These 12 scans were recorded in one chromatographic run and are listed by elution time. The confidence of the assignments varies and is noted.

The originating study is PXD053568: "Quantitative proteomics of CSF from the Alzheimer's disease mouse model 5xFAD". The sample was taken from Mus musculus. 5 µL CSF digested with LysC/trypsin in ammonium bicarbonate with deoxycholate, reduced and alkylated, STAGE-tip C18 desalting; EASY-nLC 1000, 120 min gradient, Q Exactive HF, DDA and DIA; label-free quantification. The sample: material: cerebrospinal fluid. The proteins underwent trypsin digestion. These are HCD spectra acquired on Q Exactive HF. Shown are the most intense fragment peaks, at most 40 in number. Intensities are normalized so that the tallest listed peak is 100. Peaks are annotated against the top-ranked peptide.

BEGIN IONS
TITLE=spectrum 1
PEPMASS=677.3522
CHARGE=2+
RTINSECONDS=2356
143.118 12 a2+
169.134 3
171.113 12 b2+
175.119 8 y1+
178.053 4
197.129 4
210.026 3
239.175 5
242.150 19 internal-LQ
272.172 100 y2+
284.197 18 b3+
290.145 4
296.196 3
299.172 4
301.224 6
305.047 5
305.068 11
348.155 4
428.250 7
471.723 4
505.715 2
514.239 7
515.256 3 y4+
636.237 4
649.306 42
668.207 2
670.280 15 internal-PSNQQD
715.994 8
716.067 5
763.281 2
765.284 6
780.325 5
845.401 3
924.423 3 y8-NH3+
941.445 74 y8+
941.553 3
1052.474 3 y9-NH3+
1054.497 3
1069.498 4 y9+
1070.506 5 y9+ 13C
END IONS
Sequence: GLLQPSNQQDPR at M+1
Estimated confidence: 99%
Modifications: none; Cleavages seen: 6 of 11; Neutral mass: 1352.690 Da (M+1 peak)

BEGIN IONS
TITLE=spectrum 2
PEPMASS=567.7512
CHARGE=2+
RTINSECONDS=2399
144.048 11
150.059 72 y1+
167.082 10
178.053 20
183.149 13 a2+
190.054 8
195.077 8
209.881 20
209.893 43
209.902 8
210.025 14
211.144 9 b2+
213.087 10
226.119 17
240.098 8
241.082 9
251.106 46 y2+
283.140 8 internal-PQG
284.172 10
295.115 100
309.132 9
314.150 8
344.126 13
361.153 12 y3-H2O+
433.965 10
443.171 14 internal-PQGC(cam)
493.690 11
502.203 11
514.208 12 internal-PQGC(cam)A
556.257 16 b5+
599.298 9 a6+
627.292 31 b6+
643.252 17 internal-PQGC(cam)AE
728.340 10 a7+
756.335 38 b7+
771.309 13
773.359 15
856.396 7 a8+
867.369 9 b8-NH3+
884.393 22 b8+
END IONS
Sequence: LPQGC(cam)AEQTM
Estimated confidence: 99%
Modifications: carbamidomethylation on C5; Cleavages seen: 6 of 9; Neutral mass: 1133.488 Da

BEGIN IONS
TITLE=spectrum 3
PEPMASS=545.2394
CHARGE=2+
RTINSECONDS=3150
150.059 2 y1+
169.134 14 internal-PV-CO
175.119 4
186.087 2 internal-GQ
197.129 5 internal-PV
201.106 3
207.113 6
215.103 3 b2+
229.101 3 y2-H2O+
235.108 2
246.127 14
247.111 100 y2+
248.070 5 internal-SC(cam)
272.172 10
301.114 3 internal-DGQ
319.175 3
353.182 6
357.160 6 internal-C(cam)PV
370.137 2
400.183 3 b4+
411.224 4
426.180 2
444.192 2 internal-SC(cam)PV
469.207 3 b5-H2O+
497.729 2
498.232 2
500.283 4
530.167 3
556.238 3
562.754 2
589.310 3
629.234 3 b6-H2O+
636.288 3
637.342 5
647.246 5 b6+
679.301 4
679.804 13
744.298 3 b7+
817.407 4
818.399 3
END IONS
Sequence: VDGQSC(cam)PVPM
Estimated confidence: 99%
Modifications: carbamidomethylation on C6; Cleavages seen: 6 of 9; Neutral mass: 1088.464 Da

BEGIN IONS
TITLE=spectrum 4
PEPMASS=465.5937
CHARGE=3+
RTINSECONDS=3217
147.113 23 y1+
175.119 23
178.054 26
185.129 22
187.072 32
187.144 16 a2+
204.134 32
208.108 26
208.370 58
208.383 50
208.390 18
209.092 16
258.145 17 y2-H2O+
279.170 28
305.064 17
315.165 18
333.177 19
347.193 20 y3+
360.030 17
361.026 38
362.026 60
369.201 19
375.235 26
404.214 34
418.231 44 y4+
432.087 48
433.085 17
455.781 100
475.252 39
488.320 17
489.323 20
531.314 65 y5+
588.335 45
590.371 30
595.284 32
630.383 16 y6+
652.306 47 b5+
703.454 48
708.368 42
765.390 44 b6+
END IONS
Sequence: TLH(cam)DQLVLAAEK
Estimated confidence: 40%
Also possible: (cam)-TLHDQLVLAAEK (confidence 25%); TLHD(cam)QLVLAAEK (confidence 5%)
Neutral mass: 1393.759 Da

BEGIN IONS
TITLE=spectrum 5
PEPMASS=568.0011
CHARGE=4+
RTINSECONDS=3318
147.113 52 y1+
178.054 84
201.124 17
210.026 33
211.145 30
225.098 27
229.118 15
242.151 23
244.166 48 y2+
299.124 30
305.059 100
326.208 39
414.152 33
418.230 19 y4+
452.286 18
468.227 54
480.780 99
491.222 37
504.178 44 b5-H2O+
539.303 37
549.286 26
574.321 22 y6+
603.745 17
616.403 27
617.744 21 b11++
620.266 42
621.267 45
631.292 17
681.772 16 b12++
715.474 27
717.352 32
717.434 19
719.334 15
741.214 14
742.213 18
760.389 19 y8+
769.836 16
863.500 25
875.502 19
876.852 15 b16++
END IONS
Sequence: M(ox)SESAPLPETHQFGEGVSSPK plus a calcium ion in place of two protons (+37.947 Da), site not determined
Estimated confidence: 40%
Neutral mass: 2267.975 Da

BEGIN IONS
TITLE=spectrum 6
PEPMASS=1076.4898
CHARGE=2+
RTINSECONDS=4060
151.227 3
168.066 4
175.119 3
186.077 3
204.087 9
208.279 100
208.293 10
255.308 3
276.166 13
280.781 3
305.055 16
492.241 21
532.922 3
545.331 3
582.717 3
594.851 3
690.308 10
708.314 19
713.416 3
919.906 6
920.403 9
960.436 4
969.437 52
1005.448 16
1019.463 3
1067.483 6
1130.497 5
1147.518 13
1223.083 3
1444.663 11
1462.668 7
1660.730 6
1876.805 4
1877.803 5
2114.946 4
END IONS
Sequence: not identified
Neutral mass: 2150.965 Da

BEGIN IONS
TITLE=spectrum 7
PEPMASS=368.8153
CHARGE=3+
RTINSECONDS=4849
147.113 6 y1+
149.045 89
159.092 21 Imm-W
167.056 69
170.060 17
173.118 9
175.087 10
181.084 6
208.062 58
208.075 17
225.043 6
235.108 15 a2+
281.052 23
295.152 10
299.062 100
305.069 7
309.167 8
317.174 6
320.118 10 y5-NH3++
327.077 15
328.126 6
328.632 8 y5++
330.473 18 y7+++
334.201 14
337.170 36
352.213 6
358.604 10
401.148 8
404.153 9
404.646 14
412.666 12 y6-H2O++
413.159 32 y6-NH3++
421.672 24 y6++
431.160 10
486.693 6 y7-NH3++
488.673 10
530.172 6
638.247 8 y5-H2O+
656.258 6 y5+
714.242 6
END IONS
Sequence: DFWDNLEK with a calcium ion in place of two protons (+37.947 Da); the site is not settled
Estimated confidence: 25%
Neutral mass: 1103.424 Da

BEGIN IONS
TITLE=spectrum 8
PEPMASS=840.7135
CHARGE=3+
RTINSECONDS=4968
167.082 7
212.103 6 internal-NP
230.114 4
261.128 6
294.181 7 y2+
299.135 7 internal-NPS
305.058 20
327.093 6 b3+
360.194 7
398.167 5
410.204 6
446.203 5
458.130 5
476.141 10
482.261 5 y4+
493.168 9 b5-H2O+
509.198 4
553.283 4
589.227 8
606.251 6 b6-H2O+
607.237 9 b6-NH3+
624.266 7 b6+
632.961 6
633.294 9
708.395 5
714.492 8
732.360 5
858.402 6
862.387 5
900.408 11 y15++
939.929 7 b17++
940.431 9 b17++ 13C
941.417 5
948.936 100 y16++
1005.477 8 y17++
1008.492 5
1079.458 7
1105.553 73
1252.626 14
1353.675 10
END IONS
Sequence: D(-h2o)DNPSLPPFERPEAEAMC(cam)TSFK
Estimated confidence: 20%
Also possible: DD(-h2o)NPSLPPFERPEAEAMC(cam)TSFK (confidence 20%)
Neutral mass: 2519.119 Da

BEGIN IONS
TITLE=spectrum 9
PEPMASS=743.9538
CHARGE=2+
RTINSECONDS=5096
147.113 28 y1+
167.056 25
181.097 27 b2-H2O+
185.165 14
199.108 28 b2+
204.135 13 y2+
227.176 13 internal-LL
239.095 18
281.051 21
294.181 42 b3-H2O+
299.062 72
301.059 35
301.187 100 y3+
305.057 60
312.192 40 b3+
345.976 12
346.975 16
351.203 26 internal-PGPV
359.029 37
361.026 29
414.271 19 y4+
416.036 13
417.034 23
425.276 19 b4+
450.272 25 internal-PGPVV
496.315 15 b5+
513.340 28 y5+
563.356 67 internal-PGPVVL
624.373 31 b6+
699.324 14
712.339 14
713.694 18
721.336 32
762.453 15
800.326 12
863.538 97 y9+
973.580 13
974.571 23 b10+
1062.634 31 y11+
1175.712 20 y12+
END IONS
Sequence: PTLLAQPGPVVLPGK
Estimated confidence: 99%
Modifications: none; Cleavages seen: 10 of 14; Neutral mass: 1485.893 Da

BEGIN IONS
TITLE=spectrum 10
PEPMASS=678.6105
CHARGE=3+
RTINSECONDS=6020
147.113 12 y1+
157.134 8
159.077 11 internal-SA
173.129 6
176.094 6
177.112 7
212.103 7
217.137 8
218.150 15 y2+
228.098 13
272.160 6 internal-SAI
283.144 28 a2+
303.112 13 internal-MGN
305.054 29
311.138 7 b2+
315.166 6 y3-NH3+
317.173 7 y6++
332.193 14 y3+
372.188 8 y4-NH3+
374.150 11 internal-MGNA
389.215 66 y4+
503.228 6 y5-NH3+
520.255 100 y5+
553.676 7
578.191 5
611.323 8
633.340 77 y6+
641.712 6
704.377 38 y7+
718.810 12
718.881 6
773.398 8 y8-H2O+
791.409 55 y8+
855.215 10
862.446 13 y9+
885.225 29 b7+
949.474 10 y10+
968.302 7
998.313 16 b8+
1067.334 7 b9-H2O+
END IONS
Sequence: YFDSFGDLSSASAIMGNAK plus an iron(III) ion in place of three protons (+52.911 Da), site not determined
Estimated confidence: 90%
Neutral mass: 2032.810 Da

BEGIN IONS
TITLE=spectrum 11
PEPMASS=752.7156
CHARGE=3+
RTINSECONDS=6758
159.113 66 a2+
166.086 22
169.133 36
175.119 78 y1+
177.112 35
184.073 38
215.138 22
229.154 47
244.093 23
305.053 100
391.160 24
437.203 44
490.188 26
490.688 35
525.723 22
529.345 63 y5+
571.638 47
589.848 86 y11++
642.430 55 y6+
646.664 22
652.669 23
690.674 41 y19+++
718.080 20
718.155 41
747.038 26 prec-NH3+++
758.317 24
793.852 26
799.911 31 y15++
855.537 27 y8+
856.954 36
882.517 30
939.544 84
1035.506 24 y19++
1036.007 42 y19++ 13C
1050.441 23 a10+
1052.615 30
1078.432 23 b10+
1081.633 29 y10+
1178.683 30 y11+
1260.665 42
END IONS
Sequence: SVDQDLGPEVPPENVLGALLR + a potassium ion in place of a proton (+37.956 Da) (site open)
Estimated confidence: 40%
Neutral mass: 2255.125 Da

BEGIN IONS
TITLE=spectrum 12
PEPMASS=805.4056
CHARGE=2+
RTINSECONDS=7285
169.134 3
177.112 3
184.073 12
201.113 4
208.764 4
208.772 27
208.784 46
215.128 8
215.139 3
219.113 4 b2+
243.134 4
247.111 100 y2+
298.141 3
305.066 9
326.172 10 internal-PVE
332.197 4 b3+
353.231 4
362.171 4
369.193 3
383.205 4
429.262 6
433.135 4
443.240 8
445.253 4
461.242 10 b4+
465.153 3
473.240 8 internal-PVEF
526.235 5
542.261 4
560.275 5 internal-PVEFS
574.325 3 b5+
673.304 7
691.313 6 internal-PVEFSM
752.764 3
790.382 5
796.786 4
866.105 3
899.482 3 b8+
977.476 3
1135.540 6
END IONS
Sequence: FALEIPVEFSMVPM
Estimated confidence: 85%
Modifications: none; Cleavages seen: 6 of 13; Neutral mass: 1608.797 Da